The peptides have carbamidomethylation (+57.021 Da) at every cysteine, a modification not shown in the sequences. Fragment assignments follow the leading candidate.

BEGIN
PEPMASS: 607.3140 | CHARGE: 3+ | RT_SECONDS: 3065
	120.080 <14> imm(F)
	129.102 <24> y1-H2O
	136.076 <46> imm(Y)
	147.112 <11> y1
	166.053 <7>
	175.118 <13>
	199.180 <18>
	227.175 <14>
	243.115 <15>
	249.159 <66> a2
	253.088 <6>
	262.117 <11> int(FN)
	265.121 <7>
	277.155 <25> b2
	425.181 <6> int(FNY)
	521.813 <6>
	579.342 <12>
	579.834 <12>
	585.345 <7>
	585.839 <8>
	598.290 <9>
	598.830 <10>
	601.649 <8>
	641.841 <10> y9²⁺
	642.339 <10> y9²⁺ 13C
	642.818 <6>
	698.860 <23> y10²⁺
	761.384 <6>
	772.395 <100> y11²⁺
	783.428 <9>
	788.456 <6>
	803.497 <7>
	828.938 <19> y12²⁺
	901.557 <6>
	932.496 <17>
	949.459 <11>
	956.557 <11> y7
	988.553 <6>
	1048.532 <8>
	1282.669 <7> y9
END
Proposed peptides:
* YLFNYYYLKEYLK - near certain, 99%
Chemical formula: C93H126N16O22
Precursor error: -1.7 ppm
Explained intensity: 62%
Precursor neutral mass: 1818.920 Da

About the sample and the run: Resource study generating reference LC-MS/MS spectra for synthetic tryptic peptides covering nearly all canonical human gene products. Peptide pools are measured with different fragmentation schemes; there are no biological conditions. The spectra were recorded with HCD fragmentation. No biological sample was used; the peptides were synthesised.